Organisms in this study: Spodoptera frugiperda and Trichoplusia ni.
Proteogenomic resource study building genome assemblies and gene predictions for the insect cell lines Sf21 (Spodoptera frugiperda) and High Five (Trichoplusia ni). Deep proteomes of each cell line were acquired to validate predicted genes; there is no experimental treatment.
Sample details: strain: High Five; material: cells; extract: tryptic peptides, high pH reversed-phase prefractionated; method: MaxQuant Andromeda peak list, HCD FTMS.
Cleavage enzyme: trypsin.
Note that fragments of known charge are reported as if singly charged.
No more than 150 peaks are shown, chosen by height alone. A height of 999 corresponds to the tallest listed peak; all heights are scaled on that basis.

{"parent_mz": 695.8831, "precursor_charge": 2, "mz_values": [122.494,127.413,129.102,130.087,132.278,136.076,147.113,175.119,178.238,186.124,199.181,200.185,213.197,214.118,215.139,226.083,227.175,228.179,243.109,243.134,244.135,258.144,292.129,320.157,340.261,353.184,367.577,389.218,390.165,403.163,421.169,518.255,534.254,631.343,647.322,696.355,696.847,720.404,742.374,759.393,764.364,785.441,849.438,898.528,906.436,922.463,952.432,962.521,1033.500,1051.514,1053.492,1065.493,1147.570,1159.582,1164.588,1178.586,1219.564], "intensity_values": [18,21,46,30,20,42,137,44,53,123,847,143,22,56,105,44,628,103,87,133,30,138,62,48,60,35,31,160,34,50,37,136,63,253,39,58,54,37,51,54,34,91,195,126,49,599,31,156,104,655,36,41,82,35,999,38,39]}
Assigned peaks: 147.113 (y1 +K) | 389.218 (y3 +NQ) | 518.255 (y4 +E) | 631.343 (y5 +L) | 759.393 (y6 +Q) | 922.463 (y7 +Y) | 1051.514 (y8 +E) | 1164.588 (y9 +I) | 227.175 (b2 +II) | 340.261 (b3 +I) | 129.102 (y1-H2O) | 130.087 (y1-NH3) | 258.144 (y2-NH3) | 742.374 (y6-NH3) | 1033.500 (y8-H2O) | 1147.570 (y9-NH3) | 199.181 (a2) | 215.139 (internal IE-CO) | 243.109 (internal NQ) | 243.134 (internal IE) | 292.129 (internal YQ) | 403.163 (internal EYQ-H2O) | 421.169 (internal EYQ) | 534.254 (internal IEYQ) | 136.076 (Imm-Y) | 200.185 (a2 13C) | 228.179 (b2 13C) | 244.135 (internal IE 13C)
Match: IIIEYQLENQK
Conf.: confident
Mods: none | Theoretical neutral mass: 1389.7504 Da | Precursor error: +0.9 ppm | Cleavages seen: 8 of 10 | Order not shown by the fragments: N9-Q10